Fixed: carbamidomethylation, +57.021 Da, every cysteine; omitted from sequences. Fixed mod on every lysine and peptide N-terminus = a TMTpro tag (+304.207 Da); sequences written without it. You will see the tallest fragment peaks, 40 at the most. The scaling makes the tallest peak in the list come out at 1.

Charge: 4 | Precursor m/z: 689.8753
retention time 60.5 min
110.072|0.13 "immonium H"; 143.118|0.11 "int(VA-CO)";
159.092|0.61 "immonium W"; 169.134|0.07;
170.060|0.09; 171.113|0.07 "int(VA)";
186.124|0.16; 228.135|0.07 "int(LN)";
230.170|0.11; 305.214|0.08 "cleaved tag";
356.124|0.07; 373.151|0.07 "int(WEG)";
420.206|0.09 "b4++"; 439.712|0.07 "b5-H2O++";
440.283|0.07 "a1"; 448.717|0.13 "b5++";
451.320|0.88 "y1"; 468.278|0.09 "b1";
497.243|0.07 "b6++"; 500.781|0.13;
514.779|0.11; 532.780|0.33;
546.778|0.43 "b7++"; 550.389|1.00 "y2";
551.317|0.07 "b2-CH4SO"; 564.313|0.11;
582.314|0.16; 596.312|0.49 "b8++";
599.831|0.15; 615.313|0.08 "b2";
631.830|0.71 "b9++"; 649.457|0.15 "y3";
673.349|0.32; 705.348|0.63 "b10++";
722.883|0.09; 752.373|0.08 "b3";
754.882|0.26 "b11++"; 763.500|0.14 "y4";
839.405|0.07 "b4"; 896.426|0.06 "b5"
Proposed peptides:
- YM(+15.99)HSGPVVAM(+15.99)VWEGLNVVK (near certain, 99%)
Mods: oxidation on M2 and oxidation on M10
Formula: C113[13C]14H200N26[15N]4O33S2
Matched intensity: 78%
Bond coverage: 15 of 18
Order not shown by the fragments: W12-L15

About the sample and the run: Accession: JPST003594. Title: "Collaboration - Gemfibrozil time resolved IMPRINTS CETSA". Organism: Homo sapiens. Experimental condition: strain: PC3; fraction: 18. Peptides were generated by digestion with trypsin. Measured on Q Exactive (HCD).